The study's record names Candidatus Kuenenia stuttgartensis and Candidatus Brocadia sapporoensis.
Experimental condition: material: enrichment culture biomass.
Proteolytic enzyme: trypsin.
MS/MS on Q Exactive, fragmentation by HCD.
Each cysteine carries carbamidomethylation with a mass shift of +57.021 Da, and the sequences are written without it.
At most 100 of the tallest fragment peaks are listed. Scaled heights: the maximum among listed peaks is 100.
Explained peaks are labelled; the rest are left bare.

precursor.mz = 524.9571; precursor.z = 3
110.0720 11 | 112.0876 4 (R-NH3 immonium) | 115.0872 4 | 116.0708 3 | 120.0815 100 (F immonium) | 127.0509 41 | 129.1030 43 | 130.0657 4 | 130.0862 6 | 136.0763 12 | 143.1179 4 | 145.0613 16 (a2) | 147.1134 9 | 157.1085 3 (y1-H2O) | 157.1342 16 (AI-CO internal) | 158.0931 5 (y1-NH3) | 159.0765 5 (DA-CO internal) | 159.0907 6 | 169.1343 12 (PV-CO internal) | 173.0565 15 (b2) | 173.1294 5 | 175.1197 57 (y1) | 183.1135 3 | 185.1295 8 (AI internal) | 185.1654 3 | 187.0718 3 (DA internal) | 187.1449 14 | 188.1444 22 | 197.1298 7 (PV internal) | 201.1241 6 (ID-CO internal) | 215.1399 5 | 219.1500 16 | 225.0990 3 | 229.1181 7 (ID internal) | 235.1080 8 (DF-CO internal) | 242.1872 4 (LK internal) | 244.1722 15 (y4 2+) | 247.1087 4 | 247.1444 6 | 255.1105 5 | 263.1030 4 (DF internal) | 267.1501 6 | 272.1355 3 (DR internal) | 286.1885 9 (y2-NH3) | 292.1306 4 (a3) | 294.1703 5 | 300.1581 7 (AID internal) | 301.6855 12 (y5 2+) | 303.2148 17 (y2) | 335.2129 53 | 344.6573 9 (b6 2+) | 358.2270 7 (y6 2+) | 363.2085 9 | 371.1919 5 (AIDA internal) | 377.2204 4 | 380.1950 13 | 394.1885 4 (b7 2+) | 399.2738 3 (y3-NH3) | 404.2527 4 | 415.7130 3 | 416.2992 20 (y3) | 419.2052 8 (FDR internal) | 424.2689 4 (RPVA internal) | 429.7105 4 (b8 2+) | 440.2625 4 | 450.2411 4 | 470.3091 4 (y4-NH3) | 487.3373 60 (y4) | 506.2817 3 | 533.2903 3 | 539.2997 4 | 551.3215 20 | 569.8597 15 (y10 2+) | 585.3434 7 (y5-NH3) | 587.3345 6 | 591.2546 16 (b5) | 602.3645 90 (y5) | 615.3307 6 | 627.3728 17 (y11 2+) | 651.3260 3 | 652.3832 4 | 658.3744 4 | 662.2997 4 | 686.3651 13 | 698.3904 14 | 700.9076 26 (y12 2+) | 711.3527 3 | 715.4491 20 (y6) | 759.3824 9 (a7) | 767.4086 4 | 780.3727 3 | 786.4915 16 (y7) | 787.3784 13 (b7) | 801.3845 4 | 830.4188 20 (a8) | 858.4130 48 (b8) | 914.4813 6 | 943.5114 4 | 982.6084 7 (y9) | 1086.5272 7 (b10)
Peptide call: GDFDRPVAIDALKR, probability 99%
Mods: none
Calculated monoisotopic mass: 1571.8420 Da
Bond coverage: 12 of 13
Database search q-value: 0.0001
Order not shown by the fragments: G1-D2